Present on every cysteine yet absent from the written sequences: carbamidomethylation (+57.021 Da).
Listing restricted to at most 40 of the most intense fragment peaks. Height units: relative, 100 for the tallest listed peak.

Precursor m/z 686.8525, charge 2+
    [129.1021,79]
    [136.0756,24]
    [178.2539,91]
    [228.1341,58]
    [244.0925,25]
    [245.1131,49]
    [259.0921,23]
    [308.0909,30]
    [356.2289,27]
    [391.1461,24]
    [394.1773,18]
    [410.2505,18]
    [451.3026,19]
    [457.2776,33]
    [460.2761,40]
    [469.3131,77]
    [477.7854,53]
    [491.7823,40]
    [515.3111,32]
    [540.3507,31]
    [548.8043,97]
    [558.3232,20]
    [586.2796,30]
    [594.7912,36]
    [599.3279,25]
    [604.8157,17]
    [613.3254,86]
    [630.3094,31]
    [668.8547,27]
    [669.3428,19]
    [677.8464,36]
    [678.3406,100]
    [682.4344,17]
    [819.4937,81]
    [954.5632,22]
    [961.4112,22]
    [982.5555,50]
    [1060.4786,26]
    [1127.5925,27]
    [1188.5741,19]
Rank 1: LAKVRNHYNEE
Match probability: 99%
Mods: none
Elemental formula: C59H93N19O19
Theoretical neutral mass: 1371.6895 Da
Mass error: +0.7 ppm
Explained intensity: 52%
Bond coverage: 9 of 10
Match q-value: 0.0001
Species: Homo sapiens
Precursor neutral mass: 1371.690 Da
Residues the ladder does not order: R5-N6
Ions assigned: immonium Y at 136.0756, int NE at 244.0925, y2-18 at 259.0921, y3 at 391.1461, b7^2 at 410.2505, b8^2 at 491.7823, b9^2 at 548.8043, y9-17^2 at 586.2796, y9^2 at 594.7912, b10-17^2 at 604.8157, b10^2 at 613.3254, y10^2 at 630.3094, precursor-18^2 at 677.8464, precursor-17^2 at 678.3406, b6 at 682.4344, b7 at 819.4937, a8 at 954.5632, y7 at 961.4112, b8 at 982.5555, y8 at 1060.4786, y9 at 1188.5741

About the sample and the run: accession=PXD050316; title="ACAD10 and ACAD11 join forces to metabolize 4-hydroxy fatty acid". The origin of the sample is Homo sapiens. HA/SBP-tagged ACAD10 affinity-purified from HepG2 lysate with anti-HA or streptavidin beads; S-Trap digestion with trypsin/LysC; nano-LC reversed-phase C18 gradient; Orbitrap Fusion Lumos DDA with HCD, Orbitrap MS1/MS2; Proteome Discoverer Sequest search. Sample conditions: material: cell lysate affinity pull-down; extract: anti-HA pull-down. The mass spectrometer used was Orbitrap Fusion Lumos, with HCD as the fragmentation method.